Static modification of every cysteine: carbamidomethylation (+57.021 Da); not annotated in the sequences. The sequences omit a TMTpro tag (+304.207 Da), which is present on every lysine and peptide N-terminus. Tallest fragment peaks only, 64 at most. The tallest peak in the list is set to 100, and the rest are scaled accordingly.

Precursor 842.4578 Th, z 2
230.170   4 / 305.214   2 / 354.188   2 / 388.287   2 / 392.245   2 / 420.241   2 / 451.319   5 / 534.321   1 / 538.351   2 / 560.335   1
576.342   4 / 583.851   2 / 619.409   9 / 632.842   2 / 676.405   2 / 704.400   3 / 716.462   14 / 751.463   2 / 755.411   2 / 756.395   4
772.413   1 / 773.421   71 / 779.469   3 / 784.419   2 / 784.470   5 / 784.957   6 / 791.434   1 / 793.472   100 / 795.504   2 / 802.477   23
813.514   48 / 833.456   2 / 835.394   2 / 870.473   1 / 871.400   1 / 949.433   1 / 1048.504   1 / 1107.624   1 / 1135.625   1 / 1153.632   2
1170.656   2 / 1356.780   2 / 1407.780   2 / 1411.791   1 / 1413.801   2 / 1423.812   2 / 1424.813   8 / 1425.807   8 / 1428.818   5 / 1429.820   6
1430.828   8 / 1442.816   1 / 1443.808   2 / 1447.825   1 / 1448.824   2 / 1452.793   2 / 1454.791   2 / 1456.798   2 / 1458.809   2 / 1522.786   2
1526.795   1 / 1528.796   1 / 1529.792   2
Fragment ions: 305.214 [intact tag], 392.245 [a1], 420.241 [b1], 451.319 [y1], 576.342 [b2], 583.851 [y8-H3PO4++], 619.409 [y3], 632.842 [y8++], 676.405 [a3], 704.400 [b3], 716.462 [y4], 773.421 [b4-H3PO4], 793.472 [prec-H3PO4++], 813.514 [y5], 833.456 [prec-H2O++], 870.473 [b5-H3PO4], 871.400 [b4], 1135.625 [b8-H3PO4]
Possible peptides:
- DRQS(ph)PPPAK | firm
Formula: C58[13C]14H121N16[15N]4O23P
Theoretical neutral mass: 1682.9002 Da
Mass error: +0.5 ppm
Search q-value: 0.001
Protein match: Zinc finger CCCH domain-containing protein 18 (ZC3H18, Q86VM9)
Residues: 839-847
Organism: Homo sapiens
Order not fixed by the main ion series: P7-A8

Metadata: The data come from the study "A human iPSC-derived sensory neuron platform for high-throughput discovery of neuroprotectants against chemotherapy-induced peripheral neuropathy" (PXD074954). This sample is of Homo sapiens origin. Cleaved with trypsin. Instrument = Orbitrap Ascend; fragmentation = HCD.